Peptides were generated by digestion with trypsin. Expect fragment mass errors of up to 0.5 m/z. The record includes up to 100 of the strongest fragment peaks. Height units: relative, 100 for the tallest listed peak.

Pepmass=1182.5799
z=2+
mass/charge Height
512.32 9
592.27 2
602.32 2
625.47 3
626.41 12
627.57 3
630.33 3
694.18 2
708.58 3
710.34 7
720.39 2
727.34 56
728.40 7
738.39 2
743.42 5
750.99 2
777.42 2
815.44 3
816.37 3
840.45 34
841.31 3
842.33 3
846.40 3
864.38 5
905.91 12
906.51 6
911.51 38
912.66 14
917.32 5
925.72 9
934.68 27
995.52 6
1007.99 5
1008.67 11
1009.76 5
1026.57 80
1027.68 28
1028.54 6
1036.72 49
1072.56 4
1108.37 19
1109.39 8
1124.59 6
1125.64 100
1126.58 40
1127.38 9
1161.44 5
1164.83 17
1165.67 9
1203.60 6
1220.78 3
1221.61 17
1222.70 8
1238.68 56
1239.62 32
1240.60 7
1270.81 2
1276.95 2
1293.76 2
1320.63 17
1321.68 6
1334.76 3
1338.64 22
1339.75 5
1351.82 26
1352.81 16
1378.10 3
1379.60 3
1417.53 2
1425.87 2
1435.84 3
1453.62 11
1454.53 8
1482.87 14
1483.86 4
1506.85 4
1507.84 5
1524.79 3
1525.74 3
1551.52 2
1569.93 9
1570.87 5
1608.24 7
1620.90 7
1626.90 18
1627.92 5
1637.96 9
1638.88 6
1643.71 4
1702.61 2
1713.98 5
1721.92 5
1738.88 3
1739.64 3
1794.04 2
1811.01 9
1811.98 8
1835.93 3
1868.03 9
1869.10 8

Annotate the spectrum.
{"512.32": "y4", "626.41": "y5", "727.34": "y6", "840.45": "y7", "911.51": "y8", "1026.57": "y9", "1125.64": "y10", "1238.68": "y11", "1351.82": "y12", "1482.87": "y13", "1569.93": "y14", "1626.90": "y15", "1713.98": "y16", "1811.01": "y17", "905.91": "y17^2+", "1868.03": "y18", "934.68": "y18^2+", "1036.72": "y20^2+", "738.39": "b7", "1338.64": "b13", "1453.62": "b14", "1524.79": "b15", "1637.96": "b16", "1738.88": "b17", "1220.78": "y11-18", "1334.76": "y12-17", "1794.04": "y17-17", "925.72": "y18-18^2+", "720.39": "b7-18", "777.42": "b8-18", "864.38": "b9-18", "995.52": "b10-18", "1221.61": "b12-18", "1320.63": "b13-18", "1835.93": "b18-17", "627.57": "y5 M+1", "728.40": "y6 M+1", "841.31": "y7 M+1", "912.66": "y8 M+1", "1027.68": "y9 M+1", "1222.70": "b12-18 M+1", "1321.68": "b13-18 M+1", "1339.75": "b13 M+1", "1352.81": "y12 M+1", "1454.53": "b14 M+1", "1483.86": "y13 M+1", "1525.74": "b15 M+1", "1570.87": "y14 M+1", "1627.92": "y15 M+1", "1638.88": "b16 M+1", "1811.98": "y17 M+1", "1869.10": "y18 M+1"}

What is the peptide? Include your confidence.
YEGFGPSGSMLIVDALTNNVNR[Label:13C(6)15N(4)] - confident

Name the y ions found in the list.
y4, y5, y6, y7, y8, y9, y10, y11, y12, y13, y14, y15, y16, y17, y18 and y20.

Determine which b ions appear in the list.
b7, b13, b14, b15, b16 and b17.

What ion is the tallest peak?
Ion y10 is the peak at m/z 1125.64: the last 10 residues (VDALTNNVNR), charge 1+.

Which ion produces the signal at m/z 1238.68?
The ion observed at m/z 1238.68 is y11. It represents the last 11 residues (IVDALTNNVNR), charge 1+.